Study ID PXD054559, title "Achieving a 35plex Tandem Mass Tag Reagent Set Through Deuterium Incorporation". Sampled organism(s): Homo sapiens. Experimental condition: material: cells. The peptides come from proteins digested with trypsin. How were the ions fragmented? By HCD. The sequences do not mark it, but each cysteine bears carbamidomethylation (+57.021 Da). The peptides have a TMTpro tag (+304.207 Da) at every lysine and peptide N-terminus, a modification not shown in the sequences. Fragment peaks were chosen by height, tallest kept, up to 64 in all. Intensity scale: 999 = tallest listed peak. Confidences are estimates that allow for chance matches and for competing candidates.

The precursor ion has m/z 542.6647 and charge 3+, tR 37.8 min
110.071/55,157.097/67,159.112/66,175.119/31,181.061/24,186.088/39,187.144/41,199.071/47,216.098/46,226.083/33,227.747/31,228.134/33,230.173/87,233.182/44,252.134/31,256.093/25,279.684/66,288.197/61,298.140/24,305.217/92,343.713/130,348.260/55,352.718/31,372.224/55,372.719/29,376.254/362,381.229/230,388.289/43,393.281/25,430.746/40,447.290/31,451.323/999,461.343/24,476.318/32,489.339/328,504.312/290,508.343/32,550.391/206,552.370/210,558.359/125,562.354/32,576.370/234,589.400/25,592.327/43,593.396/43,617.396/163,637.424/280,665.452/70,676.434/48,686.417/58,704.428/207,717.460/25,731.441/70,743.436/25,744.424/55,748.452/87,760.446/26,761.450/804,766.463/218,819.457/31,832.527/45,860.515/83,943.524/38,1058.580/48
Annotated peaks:
451.323 y1
550.391 y2
637.424 y3
766.463 y4
376.254 b1
489.339 b2
576.370 b3
704.428 b4
761.450 b5
860.515 b6
748.452 y4-H2O
558.359 b3-H2O
686.417 b4-H2O
743.436 b5-H2O
744.424 b5-NH3
1058.580 b8-H2O
348.260 a1
461.343 a2
676.434 a4
832.527 a6
157.097 internal GV
186.088 internal QG
216.098 internal SQ
305.217 tag ion
Putative peptide: ALSQGVESVK - 0.99
Modifications: only the fixed ones; Calculated mass: 1624.9645 Da; Precursor mass error: +4.8 ppm; Matched intensity: 65%; Bond coverage: 9 of 9; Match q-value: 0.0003; Source protein: Mitochondrial import inner membrane translocase subunit TIM44 (TIMM44, O43615); Residues whose order the peaks leave open: none